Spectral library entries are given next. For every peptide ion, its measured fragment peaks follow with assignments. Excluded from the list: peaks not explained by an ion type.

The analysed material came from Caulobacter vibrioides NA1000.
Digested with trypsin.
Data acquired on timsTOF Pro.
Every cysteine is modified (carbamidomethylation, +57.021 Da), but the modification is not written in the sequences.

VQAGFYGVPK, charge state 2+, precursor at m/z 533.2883
838.442(1.000) [y8];
563.319(0.306) [y5];
244.164(0.270) [y2];
400.258(0.180) [y4];
949.478(0.163) [y9-NH3];
767.404(0.151) [y7];
228.131(0.122) [b2];
966.507(0.089) [y9];
425.179(0.083) [internal-GFYG];
276.132(0.064) [internal-AGF];
706.328(0.055) [b7-NH3];
524.276(0.051) [prec-H2O++];
226.156(0.035) [y2-H2O];
723.346(0.031) [b7];
710.389(0.030) [y6];
368.160(0.022) [internal-GFY];
343.229(0.018) [y3]
ID confidence: 0.99

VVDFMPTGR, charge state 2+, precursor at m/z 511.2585
823.374(1.000) [y7];
430.237(0.308) [y4];
561.286(0.197) [y5];
708.352(0.196) [y6];
333.187(0.066) [y3];
314.170(0.062) [b3];
433.247(0.051) [a4];
413.209(0.043) [y4-NH3];
690.333(0.022) [y6-H2O];
461.237(0.021) [b4]
ID confidence: 0.99

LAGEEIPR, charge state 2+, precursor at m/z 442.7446
700.360(1.000) [y6];
771.398(0.658) [y7];
514.296(0.236) [y4];
385.253(0.106) [y3];
643.339(0.100) [y5];
272.170(0.064) [y2];
255.143(0.037) [y2-NH3];
753.389(0.024) [y7-H2O];
387.149(0.020) [internal-AGEE];
625.332(0.017) [y5-H2O];
258.106(0.014) [internal-AGE];
242.147(0.014) [b3];
682.349(0.013) [y6-H2O];
496.288(0.011) [y4-H2O]
ID confidence: 0.99